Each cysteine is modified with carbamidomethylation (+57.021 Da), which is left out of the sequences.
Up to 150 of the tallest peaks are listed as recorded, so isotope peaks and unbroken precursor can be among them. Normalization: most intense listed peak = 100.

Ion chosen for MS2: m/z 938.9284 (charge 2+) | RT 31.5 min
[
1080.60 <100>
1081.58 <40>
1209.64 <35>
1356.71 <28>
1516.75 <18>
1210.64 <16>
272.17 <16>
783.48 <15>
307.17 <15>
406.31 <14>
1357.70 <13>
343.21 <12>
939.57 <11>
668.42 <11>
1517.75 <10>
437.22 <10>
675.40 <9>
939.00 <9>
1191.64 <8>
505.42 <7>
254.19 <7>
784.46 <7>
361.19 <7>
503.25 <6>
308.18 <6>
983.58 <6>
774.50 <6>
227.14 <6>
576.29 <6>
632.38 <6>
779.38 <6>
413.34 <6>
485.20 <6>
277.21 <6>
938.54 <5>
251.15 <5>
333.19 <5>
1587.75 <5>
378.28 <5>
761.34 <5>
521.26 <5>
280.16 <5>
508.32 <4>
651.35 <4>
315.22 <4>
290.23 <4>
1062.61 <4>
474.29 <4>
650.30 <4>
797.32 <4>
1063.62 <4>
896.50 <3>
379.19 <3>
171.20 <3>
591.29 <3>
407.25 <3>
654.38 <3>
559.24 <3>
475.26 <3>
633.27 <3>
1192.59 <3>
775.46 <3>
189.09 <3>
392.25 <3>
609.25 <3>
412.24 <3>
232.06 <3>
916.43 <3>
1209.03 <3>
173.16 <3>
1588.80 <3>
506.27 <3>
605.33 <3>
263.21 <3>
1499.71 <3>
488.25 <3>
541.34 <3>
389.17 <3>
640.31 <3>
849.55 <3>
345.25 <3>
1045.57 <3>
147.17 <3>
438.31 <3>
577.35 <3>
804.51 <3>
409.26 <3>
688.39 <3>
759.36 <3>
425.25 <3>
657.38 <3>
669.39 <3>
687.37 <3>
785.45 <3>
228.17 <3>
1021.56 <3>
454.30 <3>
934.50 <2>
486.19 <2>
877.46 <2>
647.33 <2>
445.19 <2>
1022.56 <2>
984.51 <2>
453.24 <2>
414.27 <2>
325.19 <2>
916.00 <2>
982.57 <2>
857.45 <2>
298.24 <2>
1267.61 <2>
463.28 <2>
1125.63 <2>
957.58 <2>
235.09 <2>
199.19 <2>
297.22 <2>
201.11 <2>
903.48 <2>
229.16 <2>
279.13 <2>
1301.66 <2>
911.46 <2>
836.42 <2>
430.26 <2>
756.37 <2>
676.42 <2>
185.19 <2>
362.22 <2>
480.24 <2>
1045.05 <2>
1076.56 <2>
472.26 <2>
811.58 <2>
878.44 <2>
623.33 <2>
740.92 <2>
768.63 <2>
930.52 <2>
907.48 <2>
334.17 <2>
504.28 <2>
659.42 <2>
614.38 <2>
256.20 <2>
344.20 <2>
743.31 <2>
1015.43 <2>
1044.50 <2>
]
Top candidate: STTACFEPSLDYVVCK
Estimated confidence: 0.99
Modifications: only the fixed ones | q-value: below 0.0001 | Observed mass: 1875.842 Da
Fragment matches: y1 = 147.17, y2 = 307.17, y3 = 406.31, y4 = 505.42, y6 = 783.48, y7 = 896.50, y8 = 983.58, y9 = 1080.60, y10 = 1209.64, y11 = 1356.71, y12 = 1516.75, y13 = 1587.75, b2 = 189.09, b4 = 361.19, b5 = 521.26, b7 = 797.32, y9-H2O = 1062.61, y12-NH3 = 1499.71, b2-H2O = 171.20, b3-H2O = 272.17, b4-H2O = 343.21, b5-H2O = 503.25, b7-H2O = 779.38, b10-H2O = 1076.56, a6 = 640.31, y5 or b6 = 668.42, b4 isotope = 362.22, y3 isotope = 407.25, b5-H2O isotope = 504.28, y4 isotope = 506.27, y6 isotope = 784.46, y8 isotope = 984.51, y9 isotope = 1081.58, y10 isotope = 1210.64, y11 isotope = 1357.70, y12 isotope = 1517.75, y13 isotope = 1588.80

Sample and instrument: Taxonomy: Nitrosopumilus maritimus SCM1. Conditions of this sample: strain: SCM1; material: whole cells; medium: trace metal clean medium with 1 mM ammonia. The protein sample was treated with trypsin for digestion. The peptides were measured on Orbitrap Fusion. Fragments were measured at unit resolution, so match them within 0.5 m/z.